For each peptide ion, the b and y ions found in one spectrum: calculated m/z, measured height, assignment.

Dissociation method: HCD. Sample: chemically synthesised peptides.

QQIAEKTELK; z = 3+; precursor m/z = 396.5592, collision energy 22
pic 147.113 / 6 "y1"
pic 245.647 / 1 "y4(2+)"
pic 257.124 / 3 "b2"
pic 260.197 / 21 "y2"
pic 309.695 / 10 "y5(2+)"
pic 374.216 / 9 "y6(2+)"
pic 389.239 / 2 "y3"
pic 409.735 / 100 "y7(2+)"
pic 464.740 / 2 "b8(2+)"
pic 466.277 / 40 "y8(2+)"
pic 490.287 / 12 "y4"
pic 521.282 / 5 "b9(2+)"
pic 530.306 / 3 "y9(2+)"
pic 570.288 / 1 "b5"
pic 618.382 / 7 "y5"
pic 747.425 / 3 "y6"
pic 818.462 / 4 "y7"

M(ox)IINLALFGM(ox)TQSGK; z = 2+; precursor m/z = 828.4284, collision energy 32
pic 147.113 / 9 "y1"
pic 204.134 / 9 "y2"
pic 261.127 / 100 "b2"
pic 291.166 / 26 "y3"
pic 374.211 / 78 "b3"
pic 419.225 / 15 "y4"
pic 488.254 / 29 "b4"
pic 520.273 / 31 "y5"
pic 601.338 / 32 "b5"
pic 672.375 / 13 "b6"
pic 724.329 / 64 "y7"
pic 871.398 / 72 "y8"
pic 984.482 / 66 "y9"
pic 1055.519 / 68 "y10"
pic 1168.603 / 17 "y11"
pic 1282.646 / 54 "y12"
pic 1395.730 / 17 "y13"

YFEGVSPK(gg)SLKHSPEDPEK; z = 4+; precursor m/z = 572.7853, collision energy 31
pic 147.113 / 17 "y1"
pic 187.108 / 5 "y3(2+)"
pic 276.155 / 4 "y2"
pic 311.139 / 39 "b2"
pic 357.669 / 5 "y6(2+)"
pic 373.208 / 90 "y3"
pic 401.185 / 2 "y7(2+)"
pic 440.182 / 4 "b3"
pic 469.714 / 12 "y8(2+)"
pic 488.235 / 5 "y4"
pic 533.762 / 4 "y9(2+)"
pic 535.946 / 31 "y13(3+)"
pic 555.267 / 2 "b9(2+)"
pic 564.957 / 36 "y14(3+)"
pic 590.304 / 2 "y10(2+)"
pic 596.271 / 4 "b5"
pic 597.979 / 5 "y15(3+)"
pic 616.987 / 23 "y16(3+)"
pic 633.820 / 13 "y11(2+)"
pic 660.001 / 28 "y17(3+)"
pic 709.023 / 17 "y18(3+)"
pic 714.330 / 25 "y6"
pic 754.889 / 7 "y12(2+)"
pic 801.362 / 18 "y7"
pic 803.415 / 100 "y13(2+)"
pic 846.931 / 83 "y14(2+)"
pic 896.465 / 10 "y15(2+)"
pic 924.976 / 34 "y16(2+)"
pic 938.421 / 10 "y8"
pic 989.497 / 6 "y17(2+)"